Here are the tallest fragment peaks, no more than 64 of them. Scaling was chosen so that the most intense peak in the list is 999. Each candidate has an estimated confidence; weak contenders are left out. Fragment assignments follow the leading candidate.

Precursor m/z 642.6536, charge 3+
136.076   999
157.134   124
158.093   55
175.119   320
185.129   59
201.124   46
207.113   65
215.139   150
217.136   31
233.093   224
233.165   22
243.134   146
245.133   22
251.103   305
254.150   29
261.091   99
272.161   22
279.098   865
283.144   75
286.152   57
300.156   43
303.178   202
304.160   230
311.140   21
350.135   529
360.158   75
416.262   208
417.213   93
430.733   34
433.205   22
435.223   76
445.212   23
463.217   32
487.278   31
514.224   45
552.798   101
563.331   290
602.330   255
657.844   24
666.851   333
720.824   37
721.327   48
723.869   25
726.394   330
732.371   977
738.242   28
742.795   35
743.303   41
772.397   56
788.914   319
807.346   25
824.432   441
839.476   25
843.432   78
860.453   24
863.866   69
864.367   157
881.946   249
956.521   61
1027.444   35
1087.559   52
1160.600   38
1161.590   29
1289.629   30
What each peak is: {"175.119": "y1", "304.160": "y2", "433.205": "y3", "860.453": "y7", "430.733": "y7^2", "487.278": "y8^2", "552.798": "y9^2", "602.330": "y10^2", "666.851": "y11^2", "732.371": "y12^2", "788.914": "y13^2", "824.432": "y14^2", "881.946": "y15^2", "279.098": "b2", "350.135": "b3", "463.217": "b4", "158.093": "y1-NH3", "286.152": "y2-H2O", "772.397": "y6-NH3", "843.432": "y7-NH3", "956.521": "y8-NH3", "1087.559": "y9-NH3", "657.844": "y11-H2O^2", "445.212": "b4-H2O", "251.103": "a2", "435.223": "a4", "157.134": "internal AI-CO", "185.129": "internal AI", "201.124": "internal SL", "217.136": "internal IM-CO", "245.133": "internal IM", "254.150": "internal LAS-H2O", "261.091": "internal ME", "272.161": "internal LAS", "300.156": "internal DAI", "360.158": "internal MEV", "136.076": "immonium Y"}
Assignment: YDAIMEVMLASLREER
Match probability: 99%
Alternatives: none found
Chemical formula: C82H136N22O27S2
Mass error: +0.2 ppm
Matched intensity: 74%
Cleavages seen: 12 of 15
From protein: Lysine--tRNA ligase (lysS, A1B1N2)
Location: 164-179
Residues whose order the peaks leave open: A10-R13

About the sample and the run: Sample from Paracoccus denitrificans PD1222. The sample: strain: PD1222; material: cells; time: mid-exponential phase; extract: SDS lysate, tryptic peptides (SP3). Protease for the digest: trypsin. Acquired on Q Exactive.